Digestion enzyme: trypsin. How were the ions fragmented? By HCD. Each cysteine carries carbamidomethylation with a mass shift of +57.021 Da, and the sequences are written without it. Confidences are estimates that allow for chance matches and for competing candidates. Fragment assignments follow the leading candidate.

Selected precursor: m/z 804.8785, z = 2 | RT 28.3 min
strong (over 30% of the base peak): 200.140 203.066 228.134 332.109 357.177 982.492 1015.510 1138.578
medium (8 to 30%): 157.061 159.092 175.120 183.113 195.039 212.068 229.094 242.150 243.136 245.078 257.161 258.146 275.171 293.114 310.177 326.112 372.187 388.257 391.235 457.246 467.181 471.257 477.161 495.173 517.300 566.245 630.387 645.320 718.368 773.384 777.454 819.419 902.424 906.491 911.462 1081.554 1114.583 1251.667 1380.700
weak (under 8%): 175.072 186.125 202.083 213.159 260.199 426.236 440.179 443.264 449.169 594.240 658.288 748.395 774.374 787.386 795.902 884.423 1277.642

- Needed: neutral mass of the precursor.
  A neutral mass of 1607.742 Da follows from (m/z − 1.00728) × 2.

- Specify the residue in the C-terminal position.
  Lysine (K).

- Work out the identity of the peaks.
  y2 +YK = 310.18, y3 +F = 457.25, y5 +ST = 645.32, y6 +Q = 773.38, y7 +E = 902.42, y8 +I = 1015.51, y9 +V = 1114.58, y10 +Y = 1277.64, b2 +SD = 203.07, b3 +E = 332.11, b4 +Y = 495.17, b5 +V = 594.24, y7-18 = 884.42, b4-18 = 477.16, a2 = 175.07, a4 = 467.18, a5 = 566.25

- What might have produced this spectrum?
  SDEYVIEQSTFYK
Probability: 99%
Probably mixed in: NIEIGVAYDNKPFK, charge 2, m/z 804.43; its peaks: b2 = 228.13, b3 = 357.18, y3 = 391.24, y6 = 748.40, y7 = 911.46, y11 = 1251.67